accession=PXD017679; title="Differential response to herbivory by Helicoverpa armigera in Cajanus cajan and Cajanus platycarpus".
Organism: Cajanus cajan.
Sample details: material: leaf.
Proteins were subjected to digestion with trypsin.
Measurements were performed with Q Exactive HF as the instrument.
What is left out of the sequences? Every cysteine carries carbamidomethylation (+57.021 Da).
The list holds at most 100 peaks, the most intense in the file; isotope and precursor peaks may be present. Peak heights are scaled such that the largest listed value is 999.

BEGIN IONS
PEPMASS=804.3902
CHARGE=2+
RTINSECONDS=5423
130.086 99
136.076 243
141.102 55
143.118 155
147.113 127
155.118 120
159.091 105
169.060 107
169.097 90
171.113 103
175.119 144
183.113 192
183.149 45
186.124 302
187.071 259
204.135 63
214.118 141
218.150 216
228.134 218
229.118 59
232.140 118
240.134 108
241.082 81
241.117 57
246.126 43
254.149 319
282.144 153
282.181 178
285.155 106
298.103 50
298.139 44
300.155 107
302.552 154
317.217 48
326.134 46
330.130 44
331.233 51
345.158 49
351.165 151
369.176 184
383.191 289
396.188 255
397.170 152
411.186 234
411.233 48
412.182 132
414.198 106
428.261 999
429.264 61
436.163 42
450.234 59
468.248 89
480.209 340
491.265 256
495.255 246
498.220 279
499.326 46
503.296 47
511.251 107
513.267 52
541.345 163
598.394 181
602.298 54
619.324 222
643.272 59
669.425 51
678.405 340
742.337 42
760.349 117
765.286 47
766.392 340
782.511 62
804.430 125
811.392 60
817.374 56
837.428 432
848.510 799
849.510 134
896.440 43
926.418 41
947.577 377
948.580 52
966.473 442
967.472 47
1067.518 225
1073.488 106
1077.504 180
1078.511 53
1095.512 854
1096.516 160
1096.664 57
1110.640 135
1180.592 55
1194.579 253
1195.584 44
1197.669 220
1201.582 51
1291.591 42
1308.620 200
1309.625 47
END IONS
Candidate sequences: {"EGINVEEAFQCIAK": "99%"}
PTMs: only the fixed ones
Error: -0.2 ppm
Backbone bonds with an ion: 12 of 13
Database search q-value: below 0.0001
Protein: Ras-related protein Rab7 (KK1_012348, A0A151TGF4)
Stretches of unproven order: E1-G2
Assigned peaks: 130.086 is y1-NH3; 147.113 is y1; 169.060 is b2-H2O; 187.071 is b2; 218.150 is y2; 282.144 is b3-H2O; 285.155 is internal-GIN; 300.155 is b3; 330.130 is internal-EEA; 331.233 is y3; 345.158 is internal-CIA; 396.188 is b4-H2O; 397.170 is b4-NH3; 414.198 is b4; 436.163 is internal-FQC; 491.265 is y4; 495.255 is b5-H2O; 513.267 is b5; 602.298 is y5-NH3; 619.324 is y5; 766.392 is y6; 837.428 is y7; 966.473 is y8; 967.472 is y8 isotope; 1077.504 is y9-H2O; 1078.511 is y9-H2O isotope; 1095.512 is y9; 1096.516 is y9 isotope; 1194.579 is y10; 1195.584 is y10 isotope; 1291.591 is y11-NH3; 1308.620 is y11; 1309.625 is y11 isotope